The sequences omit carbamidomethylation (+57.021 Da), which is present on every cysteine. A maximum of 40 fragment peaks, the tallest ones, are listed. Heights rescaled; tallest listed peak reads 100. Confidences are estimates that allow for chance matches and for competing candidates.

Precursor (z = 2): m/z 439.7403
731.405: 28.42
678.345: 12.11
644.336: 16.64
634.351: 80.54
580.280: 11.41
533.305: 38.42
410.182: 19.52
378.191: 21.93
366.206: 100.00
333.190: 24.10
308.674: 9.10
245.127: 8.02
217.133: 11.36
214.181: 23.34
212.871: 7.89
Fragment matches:
y3: 333.190
y4: 533.305
y5: 634.351
y6: 731.405
y6(2+): 366.206
b2: 245.127
y5-H2O(2+): 308.674
a2: 217.133
Sequence: FPTK[Lactyl]TGR (highly likely, 90%)
Theoretical neutral mass: 877.4658 Da | Mass error: +0.3 ppm | Species: Homo sapiens | Precursor neutral mass: 877.466 Da | Order not shown by the fragments: T5-R7

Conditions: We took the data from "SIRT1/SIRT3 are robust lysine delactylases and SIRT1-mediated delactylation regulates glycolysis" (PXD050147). Sample from Homo sapiens. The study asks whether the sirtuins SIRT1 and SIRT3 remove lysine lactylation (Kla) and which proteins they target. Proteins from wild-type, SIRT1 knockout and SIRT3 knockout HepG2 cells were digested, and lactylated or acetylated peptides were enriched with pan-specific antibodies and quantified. Sample conditions: strain: HepG2; material: cells; health: hepatoblastoma; genotype: SIRT1 knockout; extract: lysine lactylation peptide enrichment (pan anti-Kla). The digestion used trypsin. Fragmentation was carried out by HCD, with Q Exactive HF as the instrument.